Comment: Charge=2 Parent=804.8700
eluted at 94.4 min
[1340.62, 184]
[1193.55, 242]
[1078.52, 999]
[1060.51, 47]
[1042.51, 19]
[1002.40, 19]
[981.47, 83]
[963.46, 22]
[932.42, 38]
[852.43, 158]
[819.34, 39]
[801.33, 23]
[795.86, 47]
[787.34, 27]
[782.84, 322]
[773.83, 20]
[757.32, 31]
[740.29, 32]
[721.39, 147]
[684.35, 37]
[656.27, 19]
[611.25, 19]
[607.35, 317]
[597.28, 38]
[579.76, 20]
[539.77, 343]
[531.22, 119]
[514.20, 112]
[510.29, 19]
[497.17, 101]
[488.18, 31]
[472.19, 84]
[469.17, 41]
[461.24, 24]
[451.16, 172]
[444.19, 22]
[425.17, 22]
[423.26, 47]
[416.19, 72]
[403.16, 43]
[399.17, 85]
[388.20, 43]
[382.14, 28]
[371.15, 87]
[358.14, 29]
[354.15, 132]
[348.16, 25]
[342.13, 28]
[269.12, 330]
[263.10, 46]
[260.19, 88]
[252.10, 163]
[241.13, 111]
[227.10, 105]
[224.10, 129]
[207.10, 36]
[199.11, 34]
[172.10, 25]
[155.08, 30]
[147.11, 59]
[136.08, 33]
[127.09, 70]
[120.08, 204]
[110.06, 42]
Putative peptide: (+26)-QNFDPEMNPSYLK (confidence 85%)
Share of listed intensity explained: 75%; Backbone bonds with an ion: 11 of 12; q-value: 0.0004
What each peak is:
  147.11 y1+
  423.26 y3+
  510.29 y4+
  607.35 y5+
  721.39 y6+
  852.43 y7+
  981.47 y8+
  1078.52 y9+
  539.77 y9++
  1193.55 y10+
  597.28 y10++
  1340.62 y11+
  155.08 b1+
  269.12 b2+
  416.19 b3+
  531.22 b4+
  757.32 b6+
  1002.40 b8+
  963.46 y8-H2O+
  1060.51 y9-H2O+
  252.10 b2-NH3+
  399.17 b3-NH3+
  514.20 b4-NH3+
  611.25 b5-NH3+
  740.29 b6-NH3+
  127.09 a1+
  241.13 a2+
  388.20 a3+
  795.86 p-H2O++
  199.11 int(PE-CO)
  227.10 int(PE)
  263.10 int(FD)
  342.13 int(DPE)
  348.16 int(PSY)
  358.14 int(PEM)
  461.24 int(PSYL)
  472.19 int(PEMN)
  656.27 int(PEMNPS)
  120.08 imm F
  136.08 imm Y

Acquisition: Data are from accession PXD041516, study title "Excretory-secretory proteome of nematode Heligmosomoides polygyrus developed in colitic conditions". The sample analysed here came from Heligmosomoides polygyrus bakeri. Conditions of this sample: material: excretory-secretory products; time: L4 stage (6 days post infection). The protease used was trypsin. For these measurements the instrument was LTQ Orbitrap Elite.